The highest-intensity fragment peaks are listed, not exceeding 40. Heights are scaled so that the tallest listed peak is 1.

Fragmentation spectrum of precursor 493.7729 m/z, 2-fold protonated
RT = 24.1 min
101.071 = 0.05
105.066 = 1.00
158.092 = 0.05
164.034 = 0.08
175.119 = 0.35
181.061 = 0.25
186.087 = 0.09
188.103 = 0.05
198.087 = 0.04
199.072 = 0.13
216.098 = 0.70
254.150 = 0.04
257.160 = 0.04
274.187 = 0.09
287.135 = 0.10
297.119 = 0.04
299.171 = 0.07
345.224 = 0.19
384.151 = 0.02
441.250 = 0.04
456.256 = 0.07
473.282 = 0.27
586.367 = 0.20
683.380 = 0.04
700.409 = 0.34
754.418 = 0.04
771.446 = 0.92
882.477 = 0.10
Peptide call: SQANLQAVR
ID confidence: 0.99
Modified residues: none; Formula: C40H71N15O14; Intensity explained: 73%; Backbone bonds with an ion: 7 of 8; Residues the ladder does not order: S1-Q2
Labelled peaks: 175.119 is y1; 274.187 is y2; 345.224 is y3; 473.282 is y4; 586.367 is y5; 700.409 is y6; 771.446 is y7; 216.098 is b2; 287.135 is b3; 158.092 is y1-NH3; 257.160 is y2-NH3; 456.256 is y4-NH3; 683.380 is y6-NH3; 754.418 is y7-NH3; 882.477 is y8-NH3; 198.087 is b2-H2O; 199.072 is b2-NH3; 384.151 is b4-NH3; 188.103 is a2; 186.087 is int AN; 299.171 is int ANL; 101.071 is imm. Q

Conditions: The sample was sourced from Synechococcus elongatus PCC 7942 = FACHB-805. Sample details: strain: PCC 7942; material: isolated thylakoid membranes; genotype: wild type; medium: BG11; treatment: growth light (40 µmol photons m-2 s-1); time: 14 days. Protein cleavage by trypsin. Source instrument: Q Exactive.